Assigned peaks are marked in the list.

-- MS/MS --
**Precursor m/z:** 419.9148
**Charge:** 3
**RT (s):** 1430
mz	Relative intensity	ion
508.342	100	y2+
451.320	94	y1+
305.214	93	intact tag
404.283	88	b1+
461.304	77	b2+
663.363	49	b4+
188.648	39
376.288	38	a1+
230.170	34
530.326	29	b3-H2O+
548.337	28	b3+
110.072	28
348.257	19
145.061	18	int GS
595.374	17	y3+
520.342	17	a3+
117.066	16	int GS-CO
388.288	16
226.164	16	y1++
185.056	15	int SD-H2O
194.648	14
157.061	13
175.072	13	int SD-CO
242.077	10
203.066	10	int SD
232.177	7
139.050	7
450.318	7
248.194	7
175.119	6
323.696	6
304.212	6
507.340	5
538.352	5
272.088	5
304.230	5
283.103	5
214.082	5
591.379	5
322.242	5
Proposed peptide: (+304.21)-VGSDSGK(+304.21)
Assignment confidence: 99%
Formula: C41[13C]14H94N10[15N]4O18 | Monoisotopic mass: 1256.7222 Da | Backbone bonds with an ion: 6 of 6 | Protein's organism: Arabidopsis thaliana | Order not shown by the fragments: none

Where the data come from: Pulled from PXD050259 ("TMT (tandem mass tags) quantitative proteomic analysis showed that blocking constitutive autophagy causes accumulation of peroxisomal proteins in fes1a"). Sample: Arabidopsis thaliana. Nine-day-old seedlings were lysed in SDT buffer, digested with trypsin by FASP, and 100 µg peptides per sample were TMT-labelled. The pooled peptides were fractionated and analysed by LC-MS/MS on a Q Exactive HF. Sample conditions: material: seedlings; medium: MS solid medium. The enzyme used for digestion was trypsin. Fragmentation was carried out by HCD, with Q Exactive HF as the instrument.